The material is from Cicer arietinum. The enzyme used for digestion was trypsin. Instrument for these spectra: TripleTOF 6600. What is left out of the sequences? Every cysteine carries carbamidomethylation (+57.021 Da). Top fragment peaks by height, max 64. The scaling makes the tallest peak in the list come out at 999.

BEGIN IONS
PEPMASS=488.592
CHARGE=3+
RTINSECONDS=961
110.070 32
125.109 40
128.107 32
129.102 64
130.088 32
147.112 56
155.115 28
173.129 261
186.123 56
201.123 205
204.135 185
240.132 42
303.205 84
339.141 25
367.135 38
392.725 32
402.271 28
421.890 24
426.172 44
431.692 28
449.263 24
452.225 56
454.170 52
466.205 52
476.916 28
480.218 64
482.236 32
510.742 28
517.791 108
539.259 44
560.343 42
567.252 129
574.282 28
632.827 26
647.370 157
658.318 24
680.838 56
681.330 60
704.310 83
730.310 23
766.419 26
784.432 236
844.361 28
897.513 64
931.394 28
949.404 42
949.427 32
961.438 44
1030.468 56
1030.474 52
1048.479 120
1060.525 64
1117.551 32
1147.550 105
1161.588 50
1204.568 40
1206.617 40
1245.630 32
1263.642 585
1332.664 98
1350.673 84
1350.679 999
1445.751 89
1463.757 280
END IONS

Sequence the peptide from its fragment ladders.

The precursor ion at m/z 488.592 carries charge 3+, so its neutral mass is 1462.754 Da.

Here is the y series, read from the C-terminus and starting from water plus a proton (19.018):
y1 147.112: +128.094 = K
y2 204.135: +57.023 = G
y3 303.205: +99.070 = V
y4 402.271: +99.066 = V
y6 560.343: +158.072 = a gap consistent with A + S, or G + T
y7 647.370: +87.027 = S
y8 784.432: +137.062 = H
y9 897.513: +113.081 = L/I
y? 1206.617: +309.104 = a gap (residues unknown)
y? 1263.642: +57.025 = G
y? 1350.679: +87.037 = S
MH+ exceeds the last y ion by 113.08, corresponding to L/I

Stepping through the b ions from the N-terminus, beginning from a proton (1.007):
b2 201.123: +200.116 = a gap consistent with L/I + S, or T + V
b? 567.252: +366.129 = a gap (residues unknown)
b? 961.438: +394.186 = a gap (residues unknown)

Given the precursor mass, the b ion at 961.438 and the y ion at 560.343 break bonds that are 57.01 apart: G
Given the precursor mass, the b ion at 961.438 and the y ion at 402.271 break bonds that are 101.06 apart: T

That gives LSG{309.104}LHSGTVVGK; these steps do not settle the rest. L stands for leucine or isoleucine, which have the same mass.

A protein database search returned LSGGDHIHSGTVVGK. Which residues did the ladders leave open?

GDH accounts for the 309.104 gap (calc. 309.107).
Its calculated mass is 1462.753 Da, and the precursor gives 1462.754.

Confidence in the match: very high
Annotated peaks:
ion	m/z
y1+	147.112
y2+	204.135
y3+	303.205
y4+	402.271
y6+	560.343
y7+	647.370
y8+	784.432
y8++	392.725
y9+	897.513
y9++	449.263
y10++	517.791
y12+	1206.617
y13+	1263.642
y14+	1350.679
b2+	201.123
b6+	567.252
b10+	961.438
y1-H2O+	129.102
y1-NH3+	130.088
y2-H2O+	186.123
y8-H2O+	766.419
y13-H2O+	1245.630
y14-H2O+	1332.664
b3-H2O+	240.132
a2+	173.129
a6+	539.259
parent+	1463.757
internal GGDH	367.135
immonium H	110.070